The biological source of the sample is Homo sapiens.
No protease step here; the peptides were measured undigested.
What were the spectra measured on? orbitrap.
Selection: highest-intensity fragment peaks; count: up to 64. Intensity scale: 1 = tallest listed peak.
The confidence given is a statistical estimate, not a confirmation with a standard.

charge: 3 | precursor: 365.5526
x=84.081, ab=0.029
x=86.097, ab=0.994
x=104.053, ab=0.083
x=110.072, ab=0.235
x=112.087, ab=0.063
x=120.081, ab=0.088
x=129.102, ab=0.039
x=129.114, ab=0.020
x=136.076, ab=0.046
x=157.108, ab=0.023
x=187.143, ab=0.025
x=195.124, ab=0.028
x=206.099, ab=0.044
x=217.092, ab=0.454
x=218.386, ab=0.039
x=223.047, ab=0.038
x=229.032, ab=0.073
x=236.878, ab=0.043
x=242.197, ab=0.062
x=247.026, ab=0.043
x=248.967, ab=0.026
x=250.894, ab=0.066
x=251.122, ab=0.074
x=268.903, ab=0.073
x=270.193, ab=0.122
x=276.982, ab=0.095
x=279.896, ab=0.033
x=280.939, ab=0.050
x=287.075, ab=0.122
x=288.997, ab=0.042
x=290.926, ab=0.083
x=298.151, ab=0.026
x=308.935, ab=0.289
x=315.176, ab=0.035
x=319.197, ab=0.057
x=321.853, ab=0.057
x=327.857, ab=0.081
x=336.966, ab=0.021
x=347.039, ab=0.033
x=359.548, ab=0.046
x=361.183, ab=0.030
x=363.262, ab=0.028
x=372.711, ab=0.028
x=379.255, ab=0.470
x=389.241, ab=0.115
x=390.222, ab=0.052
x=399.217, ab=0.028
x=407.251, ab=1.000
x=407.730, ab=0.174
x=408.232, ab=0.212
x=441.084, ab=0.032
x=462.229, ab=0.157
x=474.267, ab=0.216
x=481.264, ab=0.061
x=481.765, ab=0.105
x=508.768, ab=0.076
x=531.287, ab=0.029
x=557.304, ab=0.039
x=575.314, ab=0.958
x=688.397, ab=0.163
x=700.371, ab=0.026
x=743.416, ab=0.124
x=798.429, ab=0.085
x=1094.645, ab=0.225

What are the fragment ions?
86.097 imm L/I | 110.072 imm H | 112.087 imm R-NH3 | 129.114 a1 | 195.124 b3-H2O 2+ | 242.197 a2 | 270.193 b2 | 315.176 int(TGR) | 359.548 p-H2O 3+ | 379.255 a3 | 389.241 b3-H2O | 390.222 b3-NH3 | 407.251 b3 | 474.267 y4 | 557.304 y5-H2O | 575.314 y5 | 688.397 y6 | 1094.645 p

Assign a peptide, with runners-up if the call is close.
RLHITGREL
P(correct): 99%

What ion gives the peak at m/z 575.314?
m/z 575.314 corresponds to y5, i.e. the last 5 residues (TGREL), charge 1+.